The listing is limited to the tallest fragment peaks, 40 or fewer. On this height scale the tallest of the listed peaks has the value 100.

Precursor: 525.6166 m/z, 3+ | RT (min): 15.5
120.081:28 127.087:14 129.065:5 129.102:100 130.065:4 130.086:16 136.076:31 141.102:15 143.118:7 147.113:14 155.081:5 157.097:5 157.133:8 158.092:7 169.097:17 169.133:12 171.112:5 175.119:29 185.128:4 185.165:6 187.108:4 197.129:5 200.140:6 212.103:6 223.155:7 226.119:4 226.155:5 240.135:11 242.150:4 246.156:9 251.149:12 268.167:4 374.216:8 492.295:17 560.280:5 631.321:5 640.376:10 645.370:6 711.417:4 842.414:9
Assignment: HLVAAIQPNAADQAR (confidence 99%)
Modifications: none | Error: -2.9 ppm | Bond coverage: 8 of 14 | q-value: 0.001 | Measured neutral mass: 1573.828 Da
Assigned peaks: {"175.119": "y1", "246.156": "y2", "374.216": "y3", "560.280": "y5", "631.321": "y6", "842.414": "y8", "251.149": "b2", "492.295": "b5", "158.092": "y1-NH3", "223.155": "a2", "242.150": "internal-VAA"}

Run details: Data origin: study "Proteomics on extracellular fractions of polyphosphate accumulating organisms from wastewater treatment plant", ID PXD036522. Freeze-dried biomass EPS extracted in 0.1 M NaOH at 80 °C, dialysed; bead beating in B-PER/TEAB, acetone precipitation, DTT/IAA, trypsin, Oasis HLB cleanup; label-free DDA shotgun proteomics on EASY nLC 1200 with Q Exactive Plus. Digestion enzyme: trypsin. MS2 fragmentation method: HCD.